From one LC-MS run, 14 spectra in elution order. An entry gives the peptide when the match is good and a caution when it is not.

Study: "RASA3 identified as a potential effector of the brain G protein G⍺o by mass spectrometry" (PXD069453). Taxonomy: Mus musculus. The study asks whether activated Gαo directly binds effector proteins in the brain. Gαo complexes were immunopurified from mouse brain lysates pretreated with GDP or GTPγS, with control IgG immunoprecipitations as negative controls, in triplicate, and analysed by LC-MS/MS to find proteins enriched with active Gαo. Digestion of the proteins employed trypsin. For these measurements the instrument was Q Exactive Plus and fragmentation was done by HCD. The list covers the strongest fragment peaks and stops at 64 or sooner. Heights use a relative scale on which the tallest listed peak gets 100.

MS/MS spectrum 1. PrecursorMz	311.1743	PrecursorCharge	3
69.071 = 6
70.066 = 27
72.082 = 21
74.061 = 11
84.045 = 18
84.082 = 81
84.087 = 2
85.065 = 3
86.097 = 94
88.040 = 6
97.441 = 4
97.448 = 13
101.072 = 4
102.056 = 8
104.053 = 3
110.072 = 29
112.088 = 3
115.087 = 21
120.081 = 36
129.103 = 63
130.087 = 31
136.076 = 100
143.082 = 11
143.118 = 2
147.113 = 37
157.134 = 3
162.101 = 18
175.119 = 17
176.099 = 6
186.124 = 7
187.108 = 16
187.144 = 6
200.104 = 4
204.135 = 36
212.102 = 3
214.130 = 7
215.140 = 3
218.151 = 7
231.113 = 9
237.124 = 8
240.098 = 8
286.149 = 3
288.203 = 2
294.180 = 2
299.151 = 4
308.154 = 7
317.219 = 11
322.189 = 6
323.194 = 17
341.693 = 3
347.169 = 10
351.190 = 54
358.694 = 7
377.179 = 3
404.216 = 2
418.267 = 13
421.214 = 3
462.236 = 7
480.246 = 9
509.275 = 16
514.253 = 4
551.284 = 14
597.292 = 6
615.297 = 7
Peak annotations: 147.113 (y1), 74.061 (y1^2+), 204.135 (y2), 317.219 (y3), 418.267 (y4), 214.130 (b2), 351.190 (b3), 176.099 (b3^2+), 514.253 (b4), 615.297 (b5), 308.154 (b5^2+), 129.103 (y1-18), 130.087 (y1-17), 186.124 (y2-18), 187.108 (y2-17), 597.292 (b5-18), 299.151 (b5-18^2+), 323.194 (a3), 187.144 (int TI-28), 215.140 (int TI), 84.082 (imm K-17), 86.097 (imm L/I), 110.072 (imm H), 112.088 (imm R-17), 136.076 (imm Y)
Candidates, best first:
  RGHYTIGK (very strong, 99%)
Formula: C41H66N14O11; Theoretical neutral mass: 930.5035 Da; Mass error: -2.7 ppm; Bonds covered: 6 of 7; Measured neutral mass: 930.501 Da; Peptide ends: one end was not made by the enzyme

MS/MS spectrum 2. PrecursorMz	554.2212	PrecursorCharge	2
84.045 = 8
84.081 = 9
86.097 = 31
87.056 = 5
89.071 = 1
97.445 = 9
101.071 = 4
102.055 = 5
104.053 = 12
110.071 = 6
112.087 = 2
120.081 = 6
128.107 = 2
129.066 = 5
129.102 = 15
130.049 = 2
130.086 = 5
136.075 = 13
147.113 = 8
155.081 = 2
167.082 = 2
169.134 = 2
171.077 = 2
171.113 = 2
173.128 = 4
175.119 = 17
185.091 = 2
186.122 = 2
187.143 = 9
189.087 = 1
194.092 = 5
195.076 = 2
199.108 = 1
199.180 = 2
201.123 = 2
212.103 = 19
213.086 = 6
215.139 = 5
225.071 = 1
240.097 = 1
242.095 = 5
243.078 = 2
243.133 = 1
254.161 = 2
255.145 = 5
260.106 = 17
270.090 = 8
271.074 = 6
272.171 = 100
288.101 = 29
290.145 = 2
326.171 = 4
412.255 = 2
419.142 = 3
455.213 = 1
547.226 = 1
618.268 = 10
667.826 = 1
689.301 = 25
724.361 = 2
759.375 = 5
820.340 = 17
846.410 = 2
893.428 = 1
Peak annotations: 175.119 (y1), 272.171 (y2), 547.226 (y4), 618.268 (y5), 689.301 (y6), 820.340 (y7), 288.101 (b2), 419.142 (b3), 254.161 (y2-18), 255.145 (y2-17), 270.090 (b2-18), 271.074 (b2-17), 129.066 (a1), 260.106 (a2), 185.091 (int DP-28), 213.086 (int DP), 87.056 (imm N), 104.053 (imm M), 112.087 (imm R-17)
Candidates, best first:
  [Acetyl]-NMMAAC[Carbamidomethyl]DPR (moderate, 65%)
Measured neutral mass: 1106.428 Da

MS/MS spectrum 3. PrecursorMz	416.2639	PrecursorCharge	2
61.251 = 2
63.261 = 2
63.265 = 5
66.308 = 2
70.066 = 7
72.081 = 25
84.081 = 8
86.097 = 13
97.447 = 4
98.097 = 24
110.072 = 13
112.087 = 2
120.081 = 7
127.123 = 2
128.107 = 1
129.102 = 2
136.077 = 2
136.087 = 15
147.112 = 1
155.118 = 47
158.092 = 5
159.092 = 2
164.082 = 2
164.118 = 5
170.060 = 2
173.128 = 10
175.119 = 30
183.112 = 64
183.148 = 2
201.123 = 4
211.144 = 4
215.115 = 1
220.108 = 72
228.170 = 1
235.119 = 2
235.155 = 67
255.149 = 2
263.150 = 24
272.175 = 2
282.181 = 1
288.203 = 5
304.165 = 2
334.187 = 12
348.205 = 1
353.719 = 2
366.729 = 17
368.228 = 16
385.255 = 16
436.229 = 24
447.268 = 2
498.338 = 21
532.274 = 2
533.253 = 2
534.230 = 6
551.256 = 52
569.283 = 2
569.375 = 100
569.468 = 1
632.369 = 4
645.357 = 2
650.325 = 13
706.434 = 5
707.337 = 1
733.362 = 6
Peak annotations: 175.119 (y1), 288.203 (y2), 385.255 (y3), 498.338 (y4), 569.375 (y5), 706.434 (y6), 353.719 (y6^2+), 263.150 (b2), 334.187 (b3), 447.268 (b4), 158.092 (y1-17), 368.228 (y3-17), 98.097 (a1), 235.155 (a2), 183.148 (int IP-28), 211.144 (int IP), 282.181 (int AIP), 70.066 (imm P), 72.081 (imm V), 86.097 (imm L/I), 110.072 (imm H), 112.087 (imm R-17)
Candidates, best first:
  [Delta:H(2)C(2)]-VHAIPLR (strong, 90%)
Theoretical neutral mass: 830.5127 Da; Mass error: +0.7 ppm; Bonds covered: 6 of 6; Measured neutral mass: 830.513 Da

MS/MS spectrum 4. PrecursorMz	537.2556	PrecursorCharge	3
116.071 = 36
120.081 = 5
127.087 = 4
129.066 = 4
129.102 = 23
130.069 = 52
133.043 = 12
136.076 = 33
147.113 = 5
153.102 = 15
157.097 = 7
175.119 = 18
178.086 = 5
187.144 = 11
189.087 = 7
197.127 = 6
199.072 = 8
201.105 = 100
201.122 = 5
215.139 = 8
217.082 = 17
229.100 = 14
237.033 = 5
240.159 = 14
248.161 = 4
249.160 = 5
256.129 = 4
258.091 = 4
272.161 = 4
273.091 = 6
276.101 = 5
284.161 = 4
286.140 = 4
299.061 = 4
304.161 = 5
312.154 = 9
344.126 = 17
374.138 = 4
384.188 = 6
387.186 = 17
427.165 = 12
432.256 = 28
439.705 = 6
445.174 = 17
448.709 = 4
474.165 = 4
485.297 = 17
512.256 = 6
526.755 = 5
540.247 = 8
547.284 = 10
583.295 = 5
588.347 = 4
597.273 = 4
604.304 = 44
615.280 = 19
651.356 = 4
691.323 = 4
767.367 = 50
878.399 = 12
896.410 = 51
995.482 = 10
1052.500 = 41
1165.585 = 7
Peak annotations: 175.119 (y1), 304.161 (y2), 432.256 (y3), 547.284 (y4), 604.304 (y5), 767.367 (y6), 384.188 (y6^2+), 896.410 (y7), 448.709 (y7^2+), 995.482 (y8), 1052.500 (y9), 526.755 (y9^2+), 1165.585 (y10), 583.295 (y10^2+), 229.100 (b2), 344.126 (b3), 445.174 (b4), 615.280 (b6), 878.399 (y7-18), 439.705 (y7-18^2+), 427.165 (b4-18), 540.247 (b5-18), 597.273 (b6-18), 201.105 (a2), 129.102 (int GV-28), 157.097 (int GV), 187.144 (int TL-28), 189.087 (int DT-28), 197.127 (int TL-18), 199.072 (int DT-18), 215.139 (int TL), 217.082 (int DT), 272.161 (int TLG), 286.140 (int GVE), 387.186 (int DTLG), 136.076 (imm Y)
Candidates, best first:
  [Delta:H(2)C(2)]-AMDTLGVEYGDKER (strong, 90%)
Theoretical neutral mass: 1608.7454 Da; Mass error: -0.2 ppm; Bonds covered: 12 of 13; Measured neutral mass: 1608.745 Da

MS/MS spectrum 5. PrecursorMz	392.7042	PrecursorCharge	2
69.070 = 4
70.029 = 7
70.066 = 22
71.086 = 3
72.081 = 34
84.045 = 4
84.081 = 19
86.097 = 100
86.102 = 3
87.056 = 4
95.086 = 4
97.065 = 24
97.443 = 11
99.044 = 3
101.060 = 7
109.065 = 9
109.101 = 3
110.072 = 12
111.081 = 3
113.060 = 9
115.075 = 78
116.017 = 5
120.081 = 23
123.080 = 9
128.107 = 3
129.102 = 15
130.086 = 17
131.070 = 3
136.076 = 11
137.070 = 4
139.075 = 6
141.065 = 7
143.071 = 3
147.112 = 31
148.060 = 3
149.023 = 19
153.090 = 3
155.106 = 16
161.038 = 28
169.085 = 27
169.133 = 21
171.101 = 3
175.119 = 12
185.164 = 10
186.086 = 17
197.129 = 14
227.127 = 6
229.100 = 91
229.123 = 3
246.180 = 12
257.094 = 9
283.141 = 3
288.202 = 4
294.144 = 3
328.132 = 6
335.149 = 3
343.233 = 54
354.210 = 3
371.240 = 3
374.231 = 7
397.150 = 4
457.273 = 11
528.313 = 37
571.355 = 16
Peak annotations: 147.112 (y1), 246.180 (y2), 343.233 (y3), 457.273 (y4), 528.313 (y5), 257.094 (b2), 328.132 (b3), 129.102 (y1-18), 130.086 (y1-17), 116.017 (a1), 229.100 (a2), 169.133 (int PV-28), 186.086 (int AN), 197.129 (int PV), 283.141 (int ANP), 70.066 (imm P), 72.081 (imm V), 84.081 (imm K-17), 86.097 (imm L/I), 87.056 (imm N)
Candidates, best first:
  C[Pyro-carbamidomethyl]IANPVK (moderate, 75%)
Measured neutral mass: 783.394 Da

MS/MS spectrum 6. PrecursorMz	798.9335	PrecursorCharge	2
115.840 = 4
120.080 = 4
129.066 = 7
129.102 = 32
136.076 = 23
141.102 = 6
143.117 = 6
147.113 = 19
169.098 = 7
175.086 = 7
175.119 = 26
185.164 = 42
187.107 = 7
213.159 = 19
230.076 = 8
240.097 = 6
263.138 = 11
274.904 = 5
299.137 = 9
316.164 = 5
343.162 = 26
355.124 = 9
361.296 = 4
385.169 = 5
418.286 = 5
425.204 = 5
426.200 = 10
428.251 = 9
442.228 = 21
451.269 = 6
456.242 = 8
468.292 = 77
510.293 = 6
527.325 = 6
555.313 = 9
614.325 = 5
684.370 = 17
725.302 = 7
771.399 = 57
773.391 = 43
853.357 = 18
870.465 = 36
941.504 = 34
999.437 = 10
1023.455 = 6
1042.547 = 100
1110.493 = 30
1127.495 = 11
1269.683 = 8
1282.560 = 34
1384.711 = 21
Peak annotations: 175.119 (y1), 468.292 (y4), 684.370 (y6), 771.399 (y7), 870.465 (y8), 941.504 (y9), 1042.547 (y10), 1269.683 (y12), 1384.711 (y13), 213.159 (b2), 442.228 (b4), 555.313 (b5), 451.269 (y4-17), 425.204 (b4-17), 185.164 (a2), 169.098 (int VS-18), 187.107 (int VS), 230.076 (int N[Deamidated]N), 343.162 (int IN[Deamidated]N), 456.242 (int IN[Deamidated]NI)
Candidates, best first:
  VIN[Deamidated]NITAVSSEPPVR (strong, 90%)
  VINN[Deamidated]ITAVSSEPPVR (very weak, 10%)
Same sequence; the site is what is uncertain.
Formula: C69H117N19O24; Theoretical neutral mass: 1595.8519 Da; Mass error: +0.4 ppm; Bonds covered: 10 of 14; Measured neutral mass: 1595.852 Da

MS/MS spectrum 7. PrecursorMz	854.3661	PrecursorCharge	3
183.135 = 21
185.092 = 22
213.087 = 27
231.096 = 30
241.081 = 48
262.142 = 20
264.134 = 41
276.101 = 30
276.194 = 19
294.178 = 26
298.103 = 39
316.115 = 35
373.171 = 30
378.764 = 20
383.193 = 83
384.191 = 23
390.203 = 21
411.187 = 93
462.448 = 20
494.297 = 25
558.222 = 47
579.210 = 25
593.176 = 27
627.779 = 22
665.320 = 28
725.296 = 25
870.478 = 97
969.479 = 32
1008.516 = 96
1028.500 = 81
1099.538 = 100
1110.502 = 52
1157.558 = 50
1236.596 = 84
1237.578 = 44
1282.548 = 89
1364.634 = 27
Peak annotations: 262.142 (y2), 390.203 (y3), 665.320 (y5), 1028.500 (y8), 1099.538 (y9), 1236.596 (y10), 316.115 (b3), 373.171 (y3-17), 241.081 (b2-18), 298.103 (b3-18), 411.187 (b4-18), 558.222 (b5-18), 231.096 (a2), 276.101 (int M[Oxidation]Q)
Candidates, best first:
  EEGLM[Oxidation]QSC[Carbamidomethyl]NQMHASYLFQQDK as its M+1 isotope (weak, 60%)
  EEGLM[Oxidation]QSC[Carbamidomethyl]N[Deamidated]QMHASYLFQQDK (very weak, 20%)
The extra dalton could be deamidation or an isotope peak.
Measured neutral mass: 2560.076 Da (M+1 peak)

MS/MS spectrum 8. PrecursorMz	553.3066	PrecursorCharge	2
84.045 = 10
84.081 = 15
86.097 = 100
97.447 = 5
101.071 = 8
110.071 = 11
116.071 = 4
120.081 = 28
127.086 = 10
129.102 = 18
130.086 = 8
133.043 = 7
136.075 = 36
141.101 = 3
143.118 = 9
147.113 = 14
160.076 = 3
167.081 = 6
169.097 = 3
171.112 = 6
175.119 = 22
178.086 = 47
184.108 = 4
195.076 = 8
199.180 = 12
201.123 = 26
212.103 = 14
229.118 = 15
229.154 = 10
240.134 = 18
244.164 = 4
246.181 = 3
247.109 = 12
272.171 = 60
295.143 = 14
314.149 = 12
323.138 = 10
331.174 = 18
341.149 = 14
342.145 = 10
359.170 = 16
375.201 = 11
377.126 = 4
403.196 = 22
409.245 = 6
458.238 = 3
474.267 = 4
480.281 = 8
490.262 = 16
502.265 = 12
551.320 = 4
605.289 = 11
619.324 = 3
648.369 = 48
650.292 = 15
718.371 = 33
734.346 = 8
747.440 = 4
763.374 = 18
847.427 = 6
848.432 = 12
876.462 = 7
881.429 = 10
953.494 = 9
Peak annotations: 147.113 (y1), 246.181 (y2), 409.245 (y3), 480.281 (y4), 551.320 (y5), 648.369 (y6), 747.440 (y7), 212.103 (b2), 359.170 (b3), 458.238 (b4), 129.102 (y1-18), 130.086 (y1-17), 229.154 (y2-17), 195.076 (b2-17), 342.145 (b3-17), 127.086 (a1), 184.108 (a2), 331.174 (a3), 240.134 (int PAA), 403.196 (int PAAY), 502.265 (int PAAYV), 84.045 (imm Q-17), 84.081 (imm K-17), 101.071 (imm Q), 120.081 (imm F), 136.075 (imm Y)
Candidates, best first:
  [Delta:H(2)C(2)]-QGFVPAAYVK (strong, 85%)
Theoretical neutral mass: 1104.5968 Da; Mass error: +1.7 ppm; Bonds covered: 8 of 9; Measured neutral mass: 1104.599 Da

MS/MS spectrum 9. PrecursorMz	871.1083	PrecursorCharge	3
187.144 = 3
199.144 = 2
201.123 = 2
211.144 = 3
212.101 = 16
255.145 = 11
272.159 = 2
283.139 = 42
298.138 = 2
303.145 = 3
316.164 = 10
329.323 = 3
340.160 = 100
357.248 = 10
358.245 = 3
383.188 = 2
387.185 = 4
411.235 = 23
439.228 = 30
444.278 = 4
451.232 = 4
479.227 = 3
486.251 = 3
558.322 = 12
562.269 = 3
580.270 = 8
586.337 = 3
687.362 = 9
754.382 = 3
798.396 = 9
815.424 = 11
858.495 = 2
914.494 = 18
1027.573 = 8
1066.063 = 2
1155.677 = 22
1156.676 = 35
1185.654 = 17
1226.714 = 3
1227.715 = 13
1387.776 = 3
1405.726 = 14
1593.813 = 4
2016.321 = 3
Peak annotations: 357.248 (y3), 444.278 (y4), 558.322 (y6), 687.362 (y7), 815.424 (y8), 914.494 (y9), 1027.573 (y10), 1185.654 (y12), 1405.726 (y14), 1593.813 (y16), 212.101 (b3), 283.139 (b4), 340.160 (b5), 439.228 (b6), 754.382 (b9), 798.396 (y8-17), 255.145 (a4), 411.235 (a6), 211.144 (int PI), 272.159 (int GTL), 316.164 (int PAF), 479.227 (int PAFY), 580.270 (int PAFYT)
Candidates, best first:
  [Delta:H(2)C(2)]-AGGAGVPAFYTSTGYGTLVQEGGSPIK (strong, 90%)
Theoretical neutral mass: 2610.2966 Da; Mass error: +2.5 ppm; Bonds covered: 15 of 26; Measured neutral mass: 2610.303 Da

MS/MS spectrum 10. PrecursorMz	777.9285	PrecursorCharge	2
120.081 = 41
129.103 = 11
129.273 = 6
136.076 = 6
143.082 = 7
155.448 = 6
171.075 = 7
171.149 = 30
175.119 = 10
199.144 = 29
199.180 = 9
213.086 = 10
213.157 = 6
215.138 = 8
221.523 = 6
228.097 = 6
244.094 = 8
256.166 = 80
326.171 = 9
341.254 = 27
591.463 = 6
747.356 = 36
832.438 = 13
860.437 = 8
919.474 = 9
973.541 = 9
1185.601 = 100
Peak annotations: 175.119 (y1), 747.356 (y6), 860.437 (y7), 1185.601 (y10), 199.144 (b2), 256.166 (b3), 171.149 (a2), 213.086 (int PD), 326.171 (int LPD)
Candidates, best first:
  VVGLPDLLGNC[Carbamidomethyl]LQR as its M+1 isotope (very strong, 99%)
Formula: C67H116N20O20S; Theoretical neutral mass: 1552.8395 Da; Bonds covered: 6 of 13; Measured neutral mass: 1553.842 Da (M+1 peak)

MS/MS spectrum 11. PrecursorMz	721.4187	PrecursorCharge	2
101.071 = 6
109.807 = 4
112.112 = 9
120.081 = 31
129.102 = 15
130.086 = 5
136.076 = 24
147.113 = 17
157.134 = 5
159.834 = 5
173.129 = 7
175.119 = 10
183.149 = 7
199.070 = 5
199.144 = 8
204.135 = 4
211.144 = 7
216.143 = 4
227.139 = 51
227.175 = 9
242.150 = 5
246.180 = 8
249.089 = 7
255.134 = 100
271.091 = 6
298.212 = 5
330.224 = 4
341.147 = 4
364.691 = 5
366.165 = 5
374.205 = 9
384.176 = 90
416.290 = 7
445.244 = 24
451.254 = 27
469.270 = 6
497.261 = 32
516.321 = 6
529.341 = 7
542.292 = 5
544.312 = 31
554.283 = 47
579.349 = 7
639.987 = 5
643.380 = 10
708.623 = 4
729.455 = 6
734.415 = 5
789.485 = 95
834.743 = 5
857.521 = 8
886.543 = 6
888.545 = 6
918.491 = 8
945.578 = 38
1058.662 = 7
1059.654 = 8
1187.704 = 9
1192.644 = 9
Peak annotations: 147.113 (y1), 246.180 (y2), 416.290 (y4), 579.349 (y5), 789.485 (y7), 888.545 (y8), 945.578 (y9), 1058.662 (y10), 1187.704 (y11), 255.134 (b2), 384.176 (b3), 497.261 (b4), 554.283 (b5), 129.102 (y1-18), 130.086 (y1-17), 366.165 (b3-18), 112.112 (a1), 227.139 (a2), 183.149 (int PL-28), 199.144 (int VV), 211.144 (int PL), 374.205 (int PLY), 445.244 (int PLYA), 544.312 (int PLYAV), 643.380 (int PLYAVV), 136.076 (imm Y)
Candidates, best first:
  [Delta:H(2)C(2)]-LDELGVPLYAVVK (strong, 90%)
Theoretical neutral mass: 1440.8228 Da; Mass error: +0.0 ppm; Bonds covered: 9 of 12; Measured neutral mass: 1440.823 Da

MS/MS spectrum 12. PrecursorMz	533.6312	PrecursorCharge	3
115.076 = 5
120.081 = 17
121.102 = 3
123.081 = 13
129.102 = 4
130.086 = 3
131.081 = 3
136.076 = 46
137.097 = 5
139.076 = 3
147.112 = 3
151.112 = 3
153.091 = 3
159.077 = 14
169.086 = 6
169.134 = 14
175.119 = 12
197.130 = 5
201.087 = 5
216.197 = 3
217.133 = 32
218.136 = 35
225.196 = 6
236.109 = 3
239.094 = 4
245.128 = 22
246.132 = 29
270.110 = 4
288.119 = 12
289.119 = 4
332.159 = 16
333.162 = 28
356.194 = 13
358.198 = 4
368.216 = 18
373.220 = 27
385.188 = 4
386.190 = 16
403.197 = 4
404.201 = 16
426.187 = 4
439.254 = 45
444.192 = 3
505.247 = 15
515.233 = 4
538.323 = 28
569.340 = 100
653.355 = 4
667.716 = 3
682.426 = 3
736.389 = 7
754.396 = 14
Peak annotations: 175.119 (y1), 373.220 (y3), 569.340 (y5), 682.426 (y6), 368.216 (b3), 439.254 (b4), 538.323 (b5), 653.355 (b6), 754.396 (b7), 356.194 (y3-17), 736.389 (b7-18), 225.196 (a2), 169.134 (int PV-28), 197.130 (int PV), 136.076 (imm Y)
Candidates, best first:
  [Delta:H(2)C(2)]-LLDAVDTYIPVPTR (strong, 90%)
Theoretical neutral mass: 1597.8716 Da; Mass error: +0.1 ppm; Bonds covered: 9 of 13; Measured neutral mass: 1597.872 Da

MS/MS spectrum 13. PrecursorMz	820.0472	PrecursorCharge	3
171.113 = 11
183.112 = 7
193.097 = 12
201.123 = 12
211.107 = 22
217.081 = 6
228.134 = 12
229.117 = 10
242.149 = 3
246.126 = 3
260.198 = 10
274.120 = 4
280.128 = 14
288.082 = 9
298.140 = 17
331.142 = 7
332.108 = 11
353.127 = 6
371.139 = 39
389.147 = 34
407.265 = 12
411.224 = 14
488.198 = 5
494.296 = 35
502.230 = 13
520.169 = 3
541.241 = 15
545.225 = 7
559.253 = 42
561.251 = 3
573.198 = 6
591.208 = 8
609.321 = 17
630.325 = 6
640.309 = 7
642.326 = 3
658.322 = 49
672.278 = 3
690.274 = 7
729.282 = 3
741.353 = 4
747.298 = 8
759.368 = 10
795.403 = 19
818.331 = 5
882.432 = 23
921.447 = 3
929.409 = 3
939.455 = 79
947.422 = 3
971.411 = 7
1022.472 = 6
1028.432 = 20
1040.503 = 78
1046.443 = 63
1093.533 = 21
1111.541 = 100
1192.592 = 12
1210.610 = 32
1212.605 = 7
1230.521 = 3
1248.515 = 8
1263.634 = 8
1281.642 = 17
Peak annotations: 260.198 (y2), 407.265 (y3), 494.296 (y4), 609.321 (y5), 795.403 (y6), 882.432 (y7), 939.455 (y8), 1040.503 (y9), 1111.541 (y10), 1210.610 (y11), 1281.642 (y12), 229.117 (b2), 389.147 (b3), 502.230 (b4), 559.253 (b5), 658.322 (b6), 759.368 (b7), 1046.443 (b10), 1248.515 (b12), 921.447 (y8-18), 1093.533 (y10-18), 1192.592 (y11-18), 1263.634 (y12-18), 211.107 (b2-18), 371.139 (b3-18), 541.241 (b5-18), 640.309 (b6-18), 741.353 (b7-18), 971.411 (b9-18), 1028.432 (b10-18), 1230.521 (b12-18), 201.123 (a2), 630.325 (a6), 171.113 (int LG), 217.081 (int TD), 242.149 (int AVA), 246.126 (int C[Carbamidomethyl]L-28), 274.120 (int C[Carbamidomethyl]L), 288.082 (int DDG), 331.142 (int C[Carbamidomethyl]LG), 332.108 (int TDD)
Candidates, best first:
  [Acetyl]-VSC[Carbamidomethyl]LGVTDDGMAVATGSWDSFLK (strong, 90%)
Formula: C106H164N26O37S2; Theoretical neutral mass: 2457.1192 Da; Mass error: +0.2 ppm; Bonds covered: 18 of 22; Measured neutral mass: 2457.120 Da

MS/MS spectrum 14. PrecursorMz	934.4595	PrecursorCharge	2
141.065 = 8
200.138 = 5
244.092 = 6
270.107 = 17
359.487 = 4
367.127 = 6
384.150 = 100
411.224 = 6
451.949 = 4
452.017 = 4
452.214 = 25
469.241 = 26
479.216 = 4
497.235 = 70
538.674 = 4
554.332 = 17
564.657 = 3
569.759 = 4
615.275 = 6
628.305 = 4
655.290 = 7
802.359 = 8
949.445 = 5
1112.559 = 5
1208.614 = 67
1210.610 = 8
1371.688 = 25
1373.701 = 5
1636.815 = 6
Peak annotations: 554.332 (y4), 1208.614 (y10), 1371.688 (y11), 141.065 (b2), 270.107 (b3), 384.150 (b4), 497.235 (b5), 367.127 (b4-17), 469.241 (a5), 244.092 (int EN), 411.224 (int PAEL), 655.290 (int PAELED)
Candidates, best first:
  [Delta:H(2)C(2)]-GGENIYPAELEDFFLK (weak, 40%)
Measured neutral mass: 1866.904 Da